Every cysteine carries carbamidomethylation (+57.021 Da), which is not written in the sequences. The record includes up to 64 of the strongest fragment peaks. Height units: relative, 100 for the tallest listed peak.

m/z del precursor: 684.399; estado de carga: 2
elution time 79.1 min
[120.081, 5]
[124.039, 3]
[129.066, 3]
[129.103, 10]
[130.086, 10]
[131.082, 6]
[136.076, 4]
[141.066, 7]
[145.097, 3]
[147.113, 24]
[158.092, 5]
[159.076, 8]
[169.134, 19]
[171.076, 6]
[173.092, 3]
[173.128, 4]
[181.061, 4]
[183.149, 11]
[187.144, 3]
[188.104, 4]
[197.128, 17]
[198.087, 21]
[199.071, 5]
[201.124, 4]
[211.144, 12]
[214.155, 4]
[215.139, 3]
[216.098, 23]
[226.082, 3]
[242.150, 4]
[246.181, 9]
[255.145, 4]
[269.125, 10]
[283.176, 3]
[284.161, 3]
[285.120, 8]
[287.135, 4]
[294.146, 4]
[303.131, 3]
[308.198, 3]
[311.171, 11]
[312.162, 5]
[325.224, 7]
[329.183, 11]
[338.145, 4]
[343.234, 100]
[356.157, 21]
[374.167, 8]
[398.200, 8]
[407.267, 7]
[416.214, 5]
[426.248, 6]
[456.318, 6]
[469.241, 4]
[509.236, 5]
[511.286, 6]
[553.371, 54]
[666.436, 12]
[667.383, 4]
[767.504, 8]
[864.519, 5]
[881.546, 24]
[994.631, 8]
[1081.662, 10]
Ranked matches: {"ASQSINTLPLPVK": "99%"}
Elemental formula: C61H106N16O19 | Theoretical neutral mass: 1366.7820 Da | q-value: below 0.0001 | From protein: Ribosomal RNA small subunit methyltransferase E (PMI0341, B4EUS3) | Residues: 175-187 | Taxon: Proteus mirabilis
Fragment annotation:
[120.081, 5] none
[124.039, 3] none
[129.066, 3] none
[129.103, 10] y1-H2O
[130.086, 10] y1-NH3
[131.082, 6] a2
[136.076, 4] none
[141.066, 7] b2-H2O
[145.097, 3] none
[147.113, 24] y1
[158.092, 5] none
[159.076, 8] b2
[169.134, 19] internal-PV-CO
[171.076, 6] none
[173.092, 3] none
[173.128, 4] internal-SI-CO
[181.061, 4] none
[183.149, 11] internal-LP-CO
[187.144, 3] internal-TL-CO
[188.104, 4] internal-SQ-CO
[197.128, 17] internal-PV
[198.087, 21] internal-SQ-H2O
[199.071, 5] none
[201.124, 4] internal-SI
[211.144, 12] internal-LP
[214.155, 4] none
[215.139, 3] internal-TL
[216.098, 23] internal-SQ
[226.082, 3] none
[242.150, 4] none
[246.181, 9] y2
[255.145, 4] none
[269.125, 10] b3-H2O
[283.176, 3] none
[284.161, 3] none
[285.120, 8] internal-SQS-H2O
[287.135, 4] b3
[294.146, 4] none
[303.131, 3] internal-SQS
[308.198, 3] internal-PLP
[311.171, 11] internal-QSI-H2O
[312.162, 5] none
[325.224, 7] y3-H2O
[329.183, 11] internal-QSI
[338.145, 4] none
[343.234, 100] y3
[356.157, 21] b4-H2O
[374.167, 8] b4
[398.200, 8] none
[407.267, 7] internal-PLPV
[416.214, 5] internal-SQSI
[426.248, 6] none
[456.318, 6] y4
[469.241, 4] b5-H2O
[509.236, 5] none
[511.286, 6] none
[553.371, 54] y5
[666.436, 12] none
[667.383, 4] none
[767.504, 8] y7
[864.519, 5] y8-NH3
[881.546, 24] y8
[994.631, 8] y9
[1081.662, 10] y10

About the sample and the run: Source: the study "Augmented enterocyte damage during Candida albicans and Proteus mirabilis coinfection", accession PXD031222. Organisms in this study: Candida albicans and Proteus mirabilis HI4320. Enzyme used for proteolysis: trypsin. Source instrument: Q Exactive HF.